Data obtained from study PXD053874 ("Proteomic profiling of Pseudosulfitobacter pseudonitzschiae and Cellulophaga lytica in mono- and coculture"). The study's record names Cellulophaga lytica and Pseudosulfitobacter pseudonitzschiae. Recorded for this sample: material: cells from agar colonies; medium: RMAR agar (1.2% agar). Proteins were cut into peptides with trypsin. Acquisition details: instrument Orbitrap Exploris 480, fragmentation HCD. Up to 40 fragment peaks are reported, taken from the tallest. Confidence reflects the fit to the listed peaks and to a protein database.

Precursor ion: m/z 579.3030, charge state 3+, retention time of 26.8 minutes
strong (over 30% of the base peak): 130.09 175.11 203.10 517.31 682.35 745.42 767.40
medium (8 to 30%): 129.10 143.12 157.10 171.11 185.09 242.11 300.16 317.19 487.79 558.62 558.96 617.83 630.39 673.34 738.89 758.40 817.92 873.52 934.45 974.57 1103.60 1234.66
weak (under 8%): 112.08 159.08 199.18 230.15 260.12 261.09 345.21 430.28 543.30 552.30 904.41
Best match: TTGIEMETKDISLAAR
Confidence: 99%
Chemical formula: C72H126N20O27S; Precursor error: +2.9 ppm; Matched intensity: 84%; Bond coverage: 13 of 15; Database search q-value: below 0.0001; From protein: Isocitrate dehydrogenase [NADP] (Celly_0015, F0RFA8); Position in protein: 30-45; Species: Cellulophaga lytica; Precursor neutral mass: 1734.887 Da; Residues the ladder does not order: A14-R16
Peak assignments: 143.12 [int GI-CO], 159.08 [int TG], 171.11 [int GI], 175.11 [a2], 185.09 [b2-H2O], 203.10 [b2], 230.15 [int TK], 242.11 [b3-H2O], 260.12 [b3], 261.09 [int EM], 300.16 [int GIE], 317.19 [y3], 430.28 [y4], 487.79 [y9 2+], 517.31 [y5], 543.30 [y10-H2O 2+], 552.30 [y10 2+], 617.83 [y11 2+], 630.39 [y6], 673.34 [y12-H2O 2+], 682.35 [y12 2+], 738.89 [y13 2+], 745.42 [y7], 758.40 [y14-H2O 2+], 767.40 [y14 2+], 817.92 [y15 2+], 873.52 [y8], 974.57 [y9], 1103.60 [y10], 1234.66 [y11]